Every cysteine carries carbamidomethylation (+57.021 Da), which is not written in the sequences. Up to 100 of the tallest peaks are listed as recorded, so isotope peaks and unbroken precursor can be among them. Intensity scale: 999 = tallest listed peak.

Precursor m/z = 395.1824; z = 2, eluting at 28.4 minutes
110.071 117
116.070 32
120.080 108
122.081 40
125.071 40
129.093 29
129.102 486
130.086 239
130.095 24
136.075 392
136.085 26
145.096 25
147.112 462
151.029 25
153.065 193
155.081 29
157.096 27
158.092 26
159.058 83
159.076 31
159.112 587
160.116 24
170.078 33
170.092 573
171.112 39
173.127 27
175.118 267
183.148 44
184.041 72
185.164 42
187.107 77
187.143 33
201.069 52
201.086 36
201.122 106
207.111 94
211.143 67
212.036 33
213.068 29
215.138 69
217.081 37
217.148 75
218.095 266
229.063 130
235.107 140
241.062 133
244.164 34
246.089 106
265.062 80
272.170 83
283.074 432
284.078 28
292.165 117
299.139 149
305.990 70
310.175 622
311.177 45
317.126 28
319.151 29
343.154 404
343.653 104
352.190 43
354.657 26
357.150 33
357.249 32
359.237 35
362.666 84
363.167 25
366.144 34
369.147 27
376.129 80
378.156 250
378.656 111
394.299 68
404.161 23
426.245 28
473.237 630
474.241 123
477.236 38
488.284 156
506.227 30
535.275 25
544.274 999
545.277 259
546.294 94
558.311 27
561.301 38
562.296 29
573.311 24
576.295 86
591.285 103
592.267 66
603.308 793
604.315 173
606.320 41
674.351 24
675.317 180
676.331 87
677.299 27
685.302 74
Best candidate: NMAYYK
Confidence in the match: almost certain
PTMs: none
Elemental formula: C36H52N8O10S
Theoretical neutral mass: 788.3527 Da
Bond coverage: 5 of 5
Protein match: Cartilage-associated protein (CRTAP, O75718)
Position in protein: 184-189
Organism: Homo sapiens
Observed mass: 788.350 Da
Identified fragments: 129.10 is y1-H2O | 130.09 is y1-NH3 | 136.08 is immonium Y | 147.11 is y1 | 218.10 is a2 | 229.06 is b2-NH3 | 246.09 is b2 | 292.17 is y2-H2O | 310.18 is y2 | 311.18 is y2 M+1 | 317.13 is b3 | 366.14 is MAY internal | 473.24 is y3 | 474.24 is y3 M+1 | 544.27 is y4 | 545.28 is y4 M+1 | 675.32 is y5

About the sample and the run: The sample material stems from Homo sapiens. Protease: trypsin. Note that fragmentation was by HCD.